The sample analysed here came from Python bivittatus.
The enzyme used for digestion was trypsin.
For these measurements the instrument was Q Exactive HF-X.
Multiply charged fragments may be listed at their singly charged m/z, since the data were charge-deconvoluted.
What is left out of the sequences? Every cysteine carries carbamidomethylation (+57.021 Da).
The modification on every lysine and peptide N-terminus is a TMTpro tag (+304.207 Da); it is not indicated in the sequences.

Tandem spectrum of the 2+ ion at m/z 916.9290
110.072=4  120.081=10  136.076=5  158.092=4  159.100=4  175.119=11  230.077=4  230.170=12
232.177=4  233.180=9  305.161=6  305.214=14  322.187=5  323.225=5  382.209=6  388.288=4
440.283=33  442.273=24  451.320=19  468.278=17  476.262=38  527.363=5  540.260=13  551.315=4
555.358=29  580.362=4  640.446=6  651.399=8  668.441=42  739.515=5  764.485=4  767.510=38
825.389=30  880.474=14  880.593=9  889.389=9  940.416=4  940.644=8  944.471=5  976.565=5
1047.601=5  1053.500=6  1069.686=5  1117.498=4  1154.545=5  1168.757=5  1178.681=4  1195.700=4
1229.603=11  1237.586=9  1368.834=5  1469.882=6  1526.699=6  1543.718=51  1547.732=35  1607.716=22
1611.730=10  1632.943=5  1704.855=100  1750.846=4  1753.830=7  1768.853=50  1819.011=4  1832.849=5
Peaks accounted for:
* 175.119 = y1
* 322.187 = y2
* 540.260 = y4
* 889.389 = y7
* 1117.498 = y9
* 468.278 = b1
* 944.471 = b5
* 158.092 = y1-NH3
* 305.161 = y2-NH3
* 476.262 = y4-CH4SO
* 825.389 = y7-CH4SO
* 940.416 = y8-CH4SO
* 1053.500 = y9-CH4SO
* 1154.545 = y10-CH4SO
* 551.315 = b2-CH4SO
* 880.474 = b5-CH4SO
* 1229.603 = b8-CH4SO
* 440.283 = a1
* 1832.849 = p
* 120.081 = imm F
* 136.076 = imm Y
* 305.214 = cleaved tag
Possible identities:
- YM(ox)TLDSFDAM(ox)FR, probable, 90%
Chemical formula: C75[13C]7H122N16[15N]2O25S2
Calculated monoisotopic mass: 1831.8445 Da
Precursor mass error: -0.6 ppm
Explained intensity: 30%
Backbone bonds with an ion: 6 of 11
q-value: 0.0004
Source protein: Cytoplasmic FMR1-interacting protein (CYFIP1, A0A9F2R9E5)
Organism: Python bivittatus
Neutral mass: 1831.843 Da